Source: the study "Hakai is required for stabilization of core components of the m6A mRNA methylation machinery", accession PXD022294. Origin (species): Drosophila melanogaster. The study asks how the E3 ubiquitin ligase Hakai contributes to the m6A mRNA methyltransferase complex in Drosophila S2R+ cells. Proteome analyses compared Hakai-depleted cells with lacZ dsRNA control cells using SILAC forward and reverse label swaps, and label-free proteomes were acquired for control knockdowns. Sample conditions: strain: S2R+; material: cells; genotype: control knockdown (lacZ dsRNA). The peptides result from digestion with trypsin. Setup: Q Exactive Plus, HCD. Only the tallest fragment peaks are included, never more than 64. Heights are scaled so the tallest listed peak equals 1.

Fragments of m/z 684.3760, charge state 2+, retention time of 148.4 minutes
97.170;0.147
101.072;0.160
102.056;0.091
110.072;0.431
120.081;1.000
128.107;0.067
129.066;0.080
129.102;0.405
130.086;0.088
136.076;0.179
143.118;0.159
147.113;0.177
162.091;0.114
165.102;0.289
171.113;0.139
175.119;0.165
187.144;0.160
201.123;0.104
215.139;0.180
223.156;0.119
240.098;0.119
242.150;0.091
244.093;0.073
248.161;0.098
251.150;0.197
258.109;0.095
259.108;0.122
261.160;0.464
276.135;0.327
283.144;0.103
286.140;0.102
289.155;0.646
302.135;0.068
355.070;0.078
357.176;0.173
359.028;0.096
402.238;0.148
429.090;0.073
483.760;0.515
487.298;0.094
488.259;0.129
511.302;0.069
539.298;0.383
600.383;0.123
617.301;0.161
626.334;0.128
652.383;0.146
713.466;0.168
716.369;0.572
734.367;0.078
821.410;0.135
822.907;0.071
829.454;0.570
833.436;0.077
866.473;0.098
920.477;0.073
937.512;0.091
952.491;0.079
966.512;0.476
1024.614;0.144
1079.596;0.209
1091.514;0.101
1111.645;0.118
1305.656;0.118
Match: (+26.02)-VYIHIVEQQGR (confidence 0.85)
Theoretical neutral mass: 1366.7357 Da | Cleavages seen: 7 of 10 | Source protein: Vinculin (Vinc, O46037) | Protein's organism: Drosophila melanogaster | Neutral mass: 1366.737 Da | Stretches of unproven order: V1-Y2, Q8-G10
Fragment matches:
y1 +R 175.119
y4 +QQG 488.259
y5 +E 617.301
y6 +V 716.369
y7 +I 829.454
y8 +H 966.512
y8++ 483.760
y9 +I 1079.596
b2 +(+26.02)-VY 289.155
b3 +I 402.238
b4 +H 539.298
b5 +I 652.383
a2 261.160
a4 511.302
int. IH-CO 223.156
int. EQ-H2O 240.098
int. IH 251.150
int. EQ 258.109
int. VEQ 357.176
imm(Q) 101.072
imm(E) 102.056
imm(H) 110.072
imm(Y) 136.076